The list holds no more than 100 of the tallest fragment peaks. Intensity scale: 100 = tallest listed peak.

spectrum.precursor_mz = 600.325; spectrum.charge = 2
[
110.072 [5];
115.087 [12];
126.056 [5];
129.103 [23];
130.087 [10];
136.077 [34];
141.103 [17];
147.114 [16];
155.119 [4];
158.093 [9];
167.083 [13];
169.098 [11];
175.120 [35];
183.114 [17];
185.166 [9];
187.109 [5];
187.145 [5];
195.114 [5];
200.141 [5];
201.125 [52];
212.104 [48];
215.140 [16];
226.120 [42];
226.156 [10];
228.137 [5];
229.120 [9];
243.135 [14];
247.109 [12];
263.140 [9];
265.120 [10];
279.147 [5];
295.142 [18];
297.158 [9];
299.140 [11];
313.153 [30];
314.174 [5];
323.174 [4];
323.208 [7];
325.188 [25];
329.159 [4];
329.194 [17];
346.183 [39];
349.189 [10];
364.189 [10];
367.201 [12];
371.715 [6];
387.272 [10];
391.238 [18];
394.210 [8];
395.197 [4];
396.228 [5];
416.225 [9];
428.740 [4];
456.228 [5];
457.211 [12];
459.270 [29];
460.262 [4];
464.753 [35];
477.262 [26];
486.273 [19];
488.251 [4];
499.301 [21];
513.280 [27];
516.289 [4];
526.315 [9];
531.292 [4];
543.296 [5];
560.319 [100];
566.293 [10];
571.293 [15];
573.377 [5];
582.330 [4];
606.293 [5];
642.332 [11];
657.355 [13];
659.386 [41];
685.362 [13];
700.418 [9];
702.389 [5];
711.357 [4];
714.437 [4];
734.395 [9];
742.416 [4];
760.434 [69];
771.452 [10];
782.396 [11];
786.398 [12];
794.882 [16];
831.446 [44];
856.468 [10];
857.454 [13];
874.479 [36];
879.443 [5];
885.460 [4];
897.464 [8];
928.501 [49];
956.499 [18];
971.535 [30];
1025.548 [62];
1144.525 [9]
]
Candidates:
- DIPNTVTLGNR (0.99)
Intensity explained: 38%; Protein match: Amine oxidase [copper-containing] 2 (AOC2, O75106); Protein positions: 686-696; Order not shown by the fragments: D1-I2, G9-N10
Annotation: 158.093 -> y1-NH3, 175.120 -> y1, 201.125 -> a2, 229.120 -> b2, 295.142 -> internal-PNT-H2O, 313.153 -> internal-PNT, 325.188 -> internal-IPN, 329.159 -> y3-NH3, 346.183 -> y3, 371.715 -> y7-H2O^2, 428.740 -> y8-H2O^2, 459.270 -> y4, 477.262 -> y9-H2O^2, 486.273 -> y9^2, 543.296 -> y5-NH3, 560.319 -> y5, 659.386 -> y6, 742.416 -> y7-H2O, 760.434 -> y7, 856.468 -> y8-H2O, 857.454 -> y8-NH3, 874.479 -> y8, 971.535 -> y9

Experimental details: The sample is from Homo sapiens. Acquired with HCD fragmentation.